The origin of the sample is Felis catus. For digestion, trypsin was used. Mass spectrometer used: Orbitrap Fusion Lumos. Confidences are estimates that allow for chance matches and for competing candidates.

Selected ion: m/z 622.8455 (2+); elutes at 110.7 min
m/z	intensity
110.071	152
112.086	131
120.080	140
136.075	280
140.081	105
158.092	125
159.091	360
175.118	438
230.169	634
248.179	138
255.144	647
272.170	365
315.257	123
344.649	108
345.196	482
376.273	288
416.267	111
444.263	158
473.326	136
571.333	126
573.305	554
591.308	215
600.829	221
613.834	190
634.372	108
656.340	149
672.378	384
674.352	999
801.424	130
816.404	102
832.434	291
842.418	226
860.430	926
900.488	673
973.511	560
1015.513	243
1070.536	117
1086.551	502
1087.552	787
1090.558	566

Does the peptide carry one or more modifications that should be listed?
The answer is yes: a TMT 6/10/11-plex tag on the N-terminus.

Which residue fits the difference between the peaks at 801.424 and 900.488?
It works out to 99.064, which fits valine (V) (residue mass 99.068).

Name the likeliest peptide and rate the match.
(tmt)-DVETWLPR 0.99

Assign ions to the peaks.
immonium R-NH3 112.086; y1-NH3 158.092; immonium W 159.091; y1 175.118; cleaved tag 230.169; y2-NH3 255.144; y2 272.170; b1 345.196; a2 416.267; b2 444.263; y4 571.333; b3 573.305; prec-H2O 2+ 613.834; b4-H2O 656.340; y5 672.378; b4 674.352; y6 801.424; a5 832.434; b5-H2O 842.418; b5 860.430; y7 900.488; b6 973.511

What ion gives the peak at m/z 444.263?
m/z 444.263 represents b2, namely the first 2 residues (DV), charge 1+.

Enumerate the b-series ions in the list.
b1, b2, b3, b4, b5 and b6.

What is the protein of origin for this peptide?
ATP-dependent (S)-NAD(P)H-hydrate dehydratase (CARKD, A0ABI7WH67), residues 159 to 166.

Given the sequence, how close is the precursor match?
The theoretical m/z is 622.8455, which gives an error of +0.1 ppm.